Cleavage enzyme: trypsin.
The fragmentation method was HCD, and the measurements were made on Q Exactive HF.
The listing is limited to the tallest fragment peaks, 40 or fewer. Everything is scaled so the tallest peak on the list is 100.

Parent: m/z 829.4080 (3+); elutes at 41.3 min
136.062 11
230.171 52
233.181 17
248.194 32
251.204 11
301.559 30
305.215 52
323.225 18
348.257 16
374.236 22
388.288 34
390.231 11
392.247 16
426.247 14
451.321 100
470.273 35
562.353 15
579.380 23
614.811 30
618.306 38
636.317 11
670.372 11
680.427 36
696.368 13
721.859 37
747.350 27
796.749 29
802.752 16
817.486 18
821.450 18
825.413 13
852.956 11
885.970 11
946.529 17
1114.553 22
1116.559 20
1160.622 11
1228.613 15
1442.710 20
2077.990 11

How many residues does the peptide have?
15 residues in total.

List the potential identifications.
- [TMTpro]-S[Phospho]EDELRPDVDEHTQK[TMTpro] - 99%

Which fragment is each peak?
y1 at 451.321, y2 at 579.380, y3 at 680.427, y4 at 817.486, y5 at 946.529, y7 at 1160.622, y11²⁺ at 821.450, y12²⁺ at 885.970, y2-NH3 at 562.353, b3-H3PO4 at 618.306, b4-H3PO4 at 747.350, b8-H3PO4 at 1228.613, b8-H3PO4²⁺ at 614.811, b10-H3PO4 at 1442.710, b10-H3PO4²⁺ at 721.859, parent-H3PO4³⁺ at 796.749, tag ion at 305.215

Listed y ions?
y1, y2, y3, y4, y5, y7, y11 and y12.

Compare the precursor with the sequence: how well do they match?
Calculation gives m/z 829.4067, hence an error of +1.6 ppm.

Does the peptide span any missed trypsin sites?
The peptide contains none.

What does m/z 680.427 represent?
m/z 680.427 is y3: the last 3 residues (TQK), charge 1+.